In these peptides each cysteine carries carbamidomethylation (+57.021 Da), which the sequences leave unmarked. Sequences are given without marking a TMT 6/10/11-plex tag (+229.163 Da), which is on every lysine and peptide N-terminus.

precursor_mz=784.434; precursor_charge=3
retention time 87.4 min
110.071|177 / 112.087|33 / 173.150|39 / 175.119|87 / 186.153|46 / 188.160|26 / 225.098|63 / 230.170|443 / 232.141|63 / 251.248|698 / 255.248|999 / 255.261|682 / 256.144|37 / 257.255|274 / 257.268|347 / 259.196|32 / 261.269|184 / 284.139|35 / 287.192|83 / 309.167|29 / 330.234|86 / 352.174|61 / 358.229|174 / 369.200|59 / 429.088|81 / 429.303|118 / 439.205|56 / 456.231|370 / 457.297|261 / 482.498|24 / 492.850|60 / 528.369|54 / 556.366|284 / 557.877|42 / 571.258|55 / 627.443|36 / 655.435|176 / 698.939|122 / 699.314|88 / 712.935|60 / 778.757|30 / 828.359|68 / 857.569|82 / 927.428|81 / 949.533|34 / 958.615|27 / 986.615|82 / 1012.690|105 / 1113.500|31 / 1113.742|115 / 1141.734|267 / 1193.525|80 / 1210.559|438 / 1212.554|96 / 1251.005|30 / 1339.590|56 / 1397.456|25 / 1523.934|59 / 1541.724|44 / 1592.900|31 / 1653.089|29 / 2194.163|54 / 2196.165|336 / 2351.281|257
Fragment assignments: y1 +R (175.12), y2 +G (232.14), y3 +H (369.20), y4 +S (456.23), y5 +D (571.26), y6 +Q (699.31), y7 +E (828.36), y8 +V (927.43), y9 +W (1113.50), y10 +P (1210.56), y11 +E (1339.59), b1 +G (287.19), b2 +A (358.23), b3 +V (457.30), b4 +V (556.37), b5 +V (655.44), b6 +K (1012.69), b7 +E (1141.73), b9^2 +PW (712.94), b10 +V (1523.93), y3-17 (352.17), y4-17 (439.21), y10-17 (1193.53), a1 (259.20), a2 (330.23), a3 (429.30), a4 (528.37), a5 (627.44), a7 (1113.74), precursor-17^3 (778.76), precursor (2351.28), Imm-H (110.07), Imm-R-17 (112.09), intact tag (230.17)
Sequences that fit:
1. GAVVVKEPWVEQDSHGR [99%]
PTMs: only the fixed ones
Calculated mass: 2350.2799 Da
Share of listed intensity explained: 49%
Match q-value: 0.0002
Observed mass: 2350.280 Da
Order taken from the database: none

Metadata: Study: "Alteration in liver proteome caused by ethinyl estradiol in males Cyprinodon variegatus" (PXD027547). Sample source (organism): Cyprinodon variegatus. Experimental condition: run type: fraction series; material: liver; sex: male; TMT mix: 5 ethinyl estradiol 100 ng/L pools and 5 solvent control (DMSO) pools; time: 7 days exposure. The digesting enzyme was trypsin. Spectra from LTQ Orbitrap Elite.